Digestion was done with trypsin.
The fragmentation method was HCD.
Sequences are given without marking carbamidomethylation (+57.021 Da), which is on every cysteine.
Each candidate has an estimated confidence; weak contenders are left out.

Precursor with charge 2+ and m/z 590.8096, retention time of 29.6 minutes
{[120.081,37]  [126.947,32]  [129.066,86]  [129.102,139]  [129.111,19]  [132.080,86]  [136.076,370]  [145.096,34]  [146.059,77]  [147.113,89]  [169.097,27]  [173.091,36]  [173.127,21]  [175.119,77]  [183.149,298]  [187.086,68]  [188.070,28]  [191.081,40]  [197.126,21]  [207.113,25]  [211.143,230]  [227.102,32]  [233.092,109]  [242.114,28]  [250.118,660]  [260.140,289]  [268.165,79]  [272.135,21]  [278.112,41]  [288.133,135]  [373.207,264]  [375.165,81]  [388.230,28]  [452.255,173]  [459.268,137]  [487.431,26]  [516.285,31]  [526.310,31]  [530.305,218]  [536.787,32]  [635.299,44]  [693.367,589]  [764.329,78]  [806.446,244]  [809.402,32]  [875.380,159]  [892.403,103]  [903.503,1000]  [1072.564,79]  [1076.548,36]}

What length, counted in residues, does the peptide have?
Residues: 10.

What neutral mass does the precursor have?
1179.605 Da = 2 × (m/z − 1.00728).

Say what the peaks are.
y8 (903.503), a2 (250.118), y6 (693.367), Imm-Y (136.076), internal PL-28 (183.149), y7 (806.446), internal PL (211.143), y5 (530.305), y8^2 (452.255), y4 (459.268), b3 (375.165), y1 (175.119), b2 (278.112), internal PLYAA (516.285), y3 (388.230), y2-17 (272.135)

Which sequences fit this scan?
NYPLYAAVNR
Certainty: 99%

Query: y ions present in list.
y1, y3, y4, y5, y6, y7 and y8.

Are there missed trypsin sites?
Missed cleavages: none.

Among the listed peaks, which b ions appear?
b2 and b3.